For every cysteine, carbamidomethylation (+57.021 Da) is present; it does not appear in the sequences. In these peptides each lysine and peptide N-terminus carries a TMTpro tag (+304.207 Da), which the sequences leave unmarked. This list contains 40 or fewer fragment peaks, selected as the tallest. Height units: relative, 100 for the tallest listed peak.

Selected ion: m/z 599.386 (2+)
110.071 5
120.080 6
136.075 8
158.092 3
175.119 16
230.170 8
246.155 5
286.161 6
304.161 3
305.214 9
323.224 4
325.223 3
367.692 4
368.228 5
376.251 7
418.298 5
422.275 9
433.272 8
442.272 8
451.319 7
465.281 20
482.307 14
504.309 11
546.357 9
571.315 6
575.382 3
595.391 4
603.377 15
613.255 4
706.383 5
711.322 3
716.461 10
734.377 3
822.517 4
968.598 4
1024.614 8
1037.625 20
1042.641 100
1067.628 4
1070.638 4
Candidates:
#1 AQVLPPLR - 99%
Mods: only the fixed ones
Chemical formula: C49[13C]7H97N13[15N]2O13
Theoretical neutral mass: 1196.7566 Da
From protein: Chaperone Ric-8A (Ric8a, Q3TIR3)
Residues: 353-360
Organism: Mus musculus
Neutral mass: 1196.757 Da
Stretches of unproven order: P5-L7
Peak annotations:
465.28	y4-NH3
175.12	y1
603.38	b3
482.31	y4
504.31	b2
716.46	b4
305.21	intact tag
376.25	b1
368.23	y3-NH3
595.39	y5
822.52	y7
575.38	a3
158.09	y1-NH3

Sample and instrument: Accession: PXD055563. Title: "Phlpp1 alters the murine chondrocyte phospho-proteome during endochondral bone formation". Sample: Mus musculus. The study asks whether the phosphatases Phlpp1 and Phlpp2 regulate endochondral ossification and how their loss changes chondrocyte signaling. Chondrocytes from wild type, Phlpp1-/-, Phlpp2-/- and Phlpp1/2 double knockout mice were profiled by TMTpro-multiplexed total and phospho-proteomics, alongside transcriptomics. Recorded for this sample: material: chondrocytes; extract: total protein (unenriched); fraction: 11. Cleaved with trypsin. Data were collected on Orbitrap Fusion Lumos.